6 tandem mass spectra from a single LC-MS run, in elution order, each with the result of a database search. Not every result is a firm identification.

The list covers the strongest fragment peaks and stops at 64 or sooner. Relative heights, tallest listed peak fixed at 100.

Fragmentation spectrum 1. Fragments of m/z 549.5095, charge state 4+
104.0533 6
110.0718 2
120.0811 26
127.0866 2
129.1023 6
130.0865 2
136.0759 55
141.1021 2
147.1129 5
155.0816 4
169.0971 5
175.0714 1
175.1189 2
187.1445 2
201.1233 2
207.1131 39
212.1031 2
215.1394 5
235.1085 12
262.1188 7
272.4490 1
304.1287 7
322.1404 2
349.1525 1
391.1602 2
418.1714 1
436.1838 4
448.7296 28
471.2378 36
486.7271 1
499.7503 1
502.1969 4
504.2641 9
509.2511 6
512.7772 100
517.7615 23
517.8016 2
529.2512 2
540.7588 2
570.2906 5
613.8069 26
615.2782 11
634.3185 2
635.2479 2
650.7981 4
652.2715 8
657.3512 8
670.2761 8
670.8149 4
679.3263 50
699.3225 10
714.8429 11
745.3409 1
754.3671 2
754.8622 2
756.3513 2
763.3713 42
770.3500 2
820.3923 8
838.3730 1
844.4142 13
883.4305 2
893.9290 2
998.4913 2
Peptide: AYSSFNPAMSDPNRPPC(+57.02)RK (very high, 99%)
Modifications: carbamidomethylation on C17
Molecular formula: C93H143N29O29S2
Monoisotopic mass: 2194.0048 Da
Precursor error: +1.9 ppm
Cleavages seen: 12 of 18
Precursor neutral mass: 2194.009 Da
Assignments:
104.0533 6 immonium M
110.0718 2 unknown
120.0811 26 immonium F
127.0866 2 unknown
129.1023 6 y1-H2O+
130.0865 2 y1-NH3+
136.0759 55 immonium Y
141.1021 2 internal PA-CO
147.1129 5 y1+
155.0816 4 unknown
169.0971 5 internal PA
175.0714 1 internal SS
175.1189 2 unknown
187.1445 2 unknown
201.1233 2 unknown
207.1131 39 a2+
212.1031 2 internal NP
215.1394 5 unknown
235.1085 12 b2+
262.1188 7 internal FN
272.4490 1 unknown
304.1287 7 b3-H2O+
322.1404 2 b3+
349.1525 1 internal SFN
391.1602 2 b4-H2O+
418.1714 1 unknown
436.1838 4 internal SSFN
448.7296 28 unknown
471.2378 36 unknown
486.7271 1 unknown
499.7503 1 unknown
502.1969 4 internal PAMSD
504.2641 9 y8-NH3++
509.2511 6 y13+++
512.7772 100 y8++
517.7615 23 unknown
517.8016 2 unknown
529.2512 2 unknown
540.7588 2 unknown
570.2906 5 y9++
613.8069 26 y10++
615.2782 11 unknown
634.3185 2 unknown
635.2479 2 unknown
650.7981 4 unknown
652.2715 8 b6-H2O+
657.3512 8 y5+
670.2761 8 unknown
670.8149 4 y11-NH3++
679.3263 50 y11++
699.3225 10 unknown
714.8429 11 y12++
745.3409 1 unknown
754.3671 2 y13-H2O++
754.8622 2 y13-NH3++
756.3513 2 unknown
763.3713 42 y13++
770.3500 2 unknown
820.3923 8 y14++
838.3730 1 b8+
844.4142 13 unknown
883.4305 2 unknown
893.9290 2 y15++
998.4913 2 unknown

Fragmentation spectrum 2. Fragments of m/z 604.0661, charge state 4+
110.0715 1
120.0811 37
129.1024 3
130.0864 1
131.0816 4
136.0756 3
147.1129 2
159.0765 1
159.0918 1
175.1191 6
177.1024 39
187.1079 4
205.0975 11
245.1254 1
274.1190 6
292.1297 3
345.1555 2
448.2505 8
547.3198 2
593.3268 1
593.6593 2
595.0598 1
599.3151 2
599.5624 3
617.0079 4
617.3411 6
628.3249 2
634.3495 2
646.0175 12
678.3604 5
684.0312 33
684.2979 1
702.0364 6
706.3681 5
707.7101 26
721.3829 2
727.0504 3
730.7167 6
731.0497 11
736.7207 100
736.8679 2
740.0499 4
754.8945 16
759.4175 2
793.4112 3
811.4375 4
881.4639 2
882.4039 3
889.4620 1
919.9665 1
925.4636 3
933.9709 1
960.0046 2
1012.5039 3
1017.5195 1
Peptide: GFSANSARLPGVSRSGFSSVSVSR selected as M+1 (high, 90%)
Modifications: none
Molecular formula: C102H166N34O34
Monoisotopic mass: 2411.2306 Da
Cleavages seen: 16 of 23
Precursor neutral mass: 2412.235 Da (M+1 peak)
Assignments:
110.0715 1 unknown
120.0811 37 immonium F
129.1024 3 unknown
130.0864 1 unknown
131.0816 4 internal SA-CO
136.0756 3 unknown
147.1129 2 unknown
159.0765 1 internal SA
159.0918 1 unknown
175.1191 6 y1+
177.1024 39 a2+
187.1079 4 internal VS
205.0975 11 b2+
245.1254 1 y2-NH3+
274.1190 6 b3-H2O+
292.1297 3 b3+
345.1555 2 b4-H2O+
448.2505 8 y4+
547.3198 2 y5+
593.3268 1 y17+++
593.6593 2 y17+++ 13C
595.0598 1 unknown
599.3151 2 prec-H2O++++
599.5624 3 prec-NH3++++
617.0079 4 y18+++
617.3411 6 y18+++ 13C
628.3249 2 y12++
634.3495 2 y6+
646.0175 12 y19+++
678.3604 5 unknown
684.0312 33 y20+++
684.2979 1 unknown
702.0364 6 unknown
706.3681 5 y14++
707.7101 26 y21+++
721.3829 2 y7+
727.0504 3 unknown
730.7167 6 unknown
731.0497 11 unknown
736.7207 100 y22+++
736.8679 2 unknown
740.0499 4 unknown
754.8945 16 y15++
759.4175 2 unknown
793.4112 3 unknown
811.4375 4 y16++
881.4639 2 unknown
882.4039 3 unknown
889.4620 1 unknown
919.9665 1 unknown
925.4636 3 unknown
933.9709 1 unknown
960.0046 2 y19-NH3++
1012.5039 3 y10+
1017.5195 1 b21-H2O++

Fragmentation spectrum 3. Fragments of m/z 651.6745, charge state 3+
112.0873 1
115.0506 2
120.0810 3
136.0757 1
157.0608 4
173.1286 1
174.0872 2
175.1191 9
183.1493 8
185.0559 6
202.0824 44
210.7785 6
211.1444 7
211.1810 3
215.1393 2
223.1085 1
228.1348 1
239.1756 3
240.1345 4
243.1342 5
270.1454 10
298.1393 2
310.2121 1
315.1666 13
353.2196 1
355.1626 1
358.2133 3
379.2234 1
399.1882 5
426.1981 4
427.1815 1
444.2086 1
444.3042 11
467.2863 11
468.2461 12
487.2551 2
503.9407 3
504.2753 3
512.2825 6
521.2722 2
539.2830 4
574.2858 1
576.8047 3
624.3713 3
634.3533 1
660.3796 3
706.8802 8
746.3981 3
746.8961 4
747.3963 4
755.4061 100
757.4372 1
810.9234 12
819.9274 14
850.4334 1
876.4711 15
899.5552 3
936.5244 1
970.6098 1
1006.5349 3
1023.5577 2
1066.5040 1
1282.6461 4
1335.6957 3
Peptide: SNLEPLFESYITN(+0.98)LRR (very high, 99%)
Modifications: deamidation on N13
Molecular formula: C87H137N23O28
Monoisotopic mass: 1952.0003 Da
Precursor error: +0.7 ppm
Cleavages seen: 10 of 15
Precursor neutral mass: 1952.002 Da
Assignments:
112.0873 1 immonium R-NH3
115.0506 2 unknown
120.0810 3 immonium F
136.0757 1 immonium Y
157.0608 4 unknown
173.1286 1 unknown
174.0872 2 a2+
175.1191 9 y1+
183.1493 8 internal PL-CO
185.0559 6 b2-NH3+
202.0824 44 b2+
210.7785 6 unknown
211.1444 7 internal PL
211.1810 3 unknown
215.1393 2 internal IT
223.1085 1 unknown
228.1348 1 internal NL
239.1756 3 unknown
240.1345 4 unknown
243.1342 5 internal LE
270.1454 10 unknown
298.1393 2 b3-NH3+
310.2121 1 unknown
315.1666 13 b3+
353.2196 1 unknown
355.1626 1 unknown
358.2133 3 internal PLF
379.2234 1 unknown
399.1882 5 unknown
426.1981 4 b4-H2O+
427.1815 1 b4-NH3+
444.2086 1 b4+
444.3042 11 y3+
467.2863 11 unknown
468.2461 12 unknown
487.2551 2 internal EPLF
503.9407 3 unknown
504.2753 3 unknown
512.2825 6 y8++
521.2722 2 unknown
539.2830 4 unknown
574.2858 1 internal PLFES
576.8047 3 y9++
624.3713 3 unknown
634.3533 1 unknown
660.3796 3 y5+
706.8802 8 y11++
746.3981 3 y12-H2O++
746.8961 4 y12-NH3++
747.3963 4 y12-NH3++ 13C
755.4061 100 y12++
757.4372 1 unknown
810.9234 12 y13-H2O++
819.9274 14 y13++
850.4334 1 unknown
876.4711 15 y14++
899.5552 3 unknown
936.5244 1 y7+
970.6098 1 unknown
1006.5349 3 y8-NH3+
1023.5577 2 y8+
1066.5040 1 unknown
1282.6461 4 y10-NH3+
1335.6957 3 unknown

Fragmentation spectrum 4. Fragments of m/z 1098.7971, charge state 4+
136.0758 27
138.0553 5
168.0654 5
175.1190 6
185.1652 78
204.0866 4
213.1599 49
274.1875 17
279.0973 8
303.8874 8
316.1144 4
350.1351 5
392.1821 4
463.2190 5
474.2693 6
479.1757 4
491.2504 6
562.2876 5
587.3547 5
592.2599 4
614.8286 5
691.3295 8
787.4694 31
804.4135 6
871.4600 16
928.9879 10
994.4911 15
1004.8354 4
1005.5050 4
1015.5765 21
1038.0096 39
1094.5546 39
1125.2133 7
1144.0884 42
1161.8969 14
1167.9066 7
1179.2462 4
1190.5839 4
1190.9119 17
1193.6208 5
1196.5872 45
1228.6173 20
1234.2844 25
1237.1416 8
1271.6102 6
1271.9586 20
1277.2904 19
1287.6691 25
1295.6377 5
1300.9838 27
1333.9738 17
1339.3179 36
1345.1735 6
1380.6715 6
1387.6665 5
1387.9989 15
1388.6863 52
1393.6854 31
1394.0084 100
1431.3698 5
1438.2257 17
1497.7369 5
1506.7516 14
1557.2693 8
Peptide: VLYDAELSQMQTHVSDTSVVLSMDNNRNLDLDSIIAEVR selected as M+1 (high, 90%)
Modifications: none
Molecular formula: C185H304N52O67S2
Monoisotopic mass: 4390.1421 Da
Cleavages seen: 27 of 38
Precursor neutral mass: 4391.159 Da (M+1 peak)
Assignments:
136.0758 27 immonium Y
138.0553 5 unknown
168.0654 5 unknown
175.1190 6 y1+
185.1652 78 a2+
204.0866 4 unknown
213.1599 49 b2+
274.1875 17 y2+
279.0973 8 internal YD
303.8874 8 unknown
316.1144 4 internal DAE
350.1351 5 internal YDA
392.1821 4 internal LYD
463.2190 5 internal LYDA
474.2693 6 y4+
479.1757 4 internal YDAE
491.2504 6 b4+
562.2876 5 b5+
587.3547 5 y5+
592.2599 4 unknown
614.8286 5 unknown
691.3295 8 b6+
787.4694 31 y7+
804.4135 6 b7+
871.4600 16 y15++
928.9879 10 y16++
994.4911 15 y17++
1004.8354 4 y27+++
1005.5050 4 unknown
1015.5765 21 y9+
1038.0096 39 y18++
1094.5546 39 y19++
1125.2133 7 unknown
1144.0884 42 y20++
1161.8969 14 unknown
1167.9066 7 unknown
1179.2462 4 unknown
1190.5839 4 unknown
1190.9119 17 unknown
1193.6208 5 y21++
1196.5872 45 y32+++
1228.6173 20 y22-NH3++
1234.2844 25 y33+++
1237.1416 8 y22++
1271.6102 6 unknown
1271.9586 20 unknown
1277.2904 19 y34+++
1287.6691 25 y23++
1295.6377 5 unknown
1300.9838 27 y35+++
1333.9738 17 unknown
1339.3179 36 y36+++
1345.1735 6 y24++
1380.6715 6 unknown
1387.6665 5 unknown
1387.9989 15 unknown
1388.6863 52 y25++
1393.6854 31 y37+++
1394.0084 100 y37+++ 13C
1431.3698 5 y38+++
1438.2257 17 y26++
1497.7369 5 y27-H2O++
1506.7516 14 y27++
1557.2693 8 y28++

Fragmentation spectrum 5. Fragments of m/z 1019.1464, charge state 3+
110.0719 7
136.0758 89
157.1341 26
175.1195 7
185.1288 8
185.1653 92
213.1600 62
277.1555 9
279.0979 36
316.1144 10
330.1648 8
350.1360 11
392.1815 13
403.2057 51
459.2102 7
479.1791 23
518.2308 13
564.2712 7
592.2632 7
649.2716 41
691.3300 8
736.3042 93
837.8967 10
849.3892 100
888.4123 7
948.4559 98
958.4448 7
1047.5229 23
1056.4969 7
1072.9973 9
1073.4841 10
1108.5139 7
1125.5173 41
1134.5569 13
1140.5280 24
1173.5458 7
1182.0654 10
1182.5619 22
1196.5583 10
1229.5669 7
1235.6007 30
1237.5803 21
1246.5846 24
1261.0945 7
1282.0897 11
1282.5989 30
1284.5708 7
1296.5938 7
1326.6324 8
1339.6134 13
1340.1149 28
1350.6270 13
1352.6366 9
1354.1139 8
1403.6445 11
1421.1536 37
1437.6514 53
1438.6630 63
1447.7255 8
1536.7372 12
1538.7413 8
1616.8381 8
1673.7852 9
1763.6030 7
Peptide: TLYDAELSQMQ(+0.98)SHISDTSVVLSMDNNR (low, 45%) / TLYDAELSQ(+0.98)MQSHISDTSVVLSMDNNR (low, 45%)
The site of the modification is ambiguous.
Precursor neutral mass: 3054.417 Da
Assignments, taking the likeliest candidate:
110.0719 7 immonium H
136.0758 89 immonium Y
157.1341 26 unknown
175.1195 7 y1+
185.1288 8 unknown
185.1653 92 internal VL-CO
213.1600 62 internal VL
277.1555 9 internal LY
279.0979 36 internal YD
316.1144 10 internal DAE
330.1648 8 internal ELS
350.1360 11 internal YDA
392.1815 13 internal LYD
403.2057 51 y3+
459.2102 7 unknown
479.1791 23 internal YDAE
518.2308 13 y4+
564.2712 7 b5+
592.2632 7 unknown
649.2716 41 y5+
691.3300 8 unknown
736.3042 93 y6+
837.8967 10 unknown
849.3892 100 y7+
888.4123 7 unknown
948.4559 98 y8+
958.4448 7 unknown
1047.5229 23 y9+
1056.4969 7 unknown
1072.9973 9 y19-H2O++
1073.4841 10 y19-NH3++
1108.5139 7 unknown
1125.5173 41 y20++
1134.5569 13 y10+
1140.5280 24 unknown
1173.5458 7 y21-NH3++
1182.0654 10 y21++
1182.5619 22 y21++ 13C
1196.5583 10 unknown
1229.5669 7 unknown
1235.6007 30 y11+
1237.5803 21 y22-H2O++
1246.5846 24 y22++
1261.0945 7 b23-NH3++
1282.0897 11 y23++
1282.5989 30 y23++ 13C
1284.5708 7 unknown
1296.5938 7 unknown
1326.6324 8 unknown
1339.6134 13 y24++
1340.1149 28 y24++ 13C
1350.6270 13 y12+
1352.6366 9 unknown
1354.1139 8 unknown
1403.6445 11 unknown
1421.1536 37 y25++
1437.6514 53 y13+
1438.6630 63 y13+ 13C
1447.7255 8 unknown
1536.7372 12 unknown
1538.7413 8 unknown
1616.8381 8 unknown
1673.7852 9 unknown
1763.6030 7 unknown

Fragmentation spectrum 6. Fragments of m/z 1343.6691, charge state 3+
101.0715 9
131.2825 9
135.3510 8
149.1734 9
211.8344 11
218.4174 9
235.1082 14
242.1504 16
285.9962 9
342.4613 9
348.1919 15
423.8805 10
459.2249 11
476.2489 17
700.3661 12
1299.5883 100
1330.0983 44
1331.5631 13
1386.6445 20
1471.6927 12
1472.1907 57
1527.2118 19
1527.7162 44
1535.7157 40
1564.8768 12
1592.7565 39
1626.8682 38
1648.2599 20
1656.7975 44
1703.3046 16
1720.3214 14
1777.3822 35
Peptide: YALQLQQIQGLISSIEAQLSELRSEMEC(+57.02)QNQEYK selected as M+1 (low, 60%) / something unlisted (low, 40%)
Precursor neutral mass: 4027.985 Da (M+1 peak)
Assignments:
101.0715 9 immonium Q
131.2825 9 unknown
135.3510 8 unknown
149.1734 9 unknown
211.8344 11 unknown
218.4174 9 unknown
235.1082 14 b2+
242.1504 16 unknown
285.9962 9 unknown
342.4613 9 unknown
348.1919 15 b3+
423.8805 10 unknown
459.2249 11 b4-NH3+
476.2489 17 b4+
700.3661 12 b6-NH3+
1299.5883 100 unknown
1330.0983 44 y22++
1331.5631 13 unknown
1386.6445 20 y23++
1471.6927 12 y25++
1472.1907 57 y25++ 13C
1527.2118 19 y26-NH3++
1527.7162 44 y26-NH3++ 13C
1535.7157 40 y26++
1564.8768 12 unknown
1592.7565 39 unknown
1626.8682 38 unknown
1648.2599 20 unknown
1656.7975 44 unknown
1703.3046 16 unknown
1720.3214 14 y29++
1777.3822 35 unknown

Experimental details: The sample derives from Homo sapiens. The study compares the metaproteome (human and bacterial proteins) of chewing-stimulated saliva from patients with periodontitis, patients with dental caries and orally healthy individuals, with 10 subjects per group. Each saliva sample was analysed once by shotgun proteomics. Experimental condition: material: stimulated saliva; extract: LysC and trypsin digest; method: nano-LC C18 reversed phase, Q Exactive HF, top12 DDA HCD. Peptides were produced with trypsin as the protease. Fragmentation: HCD.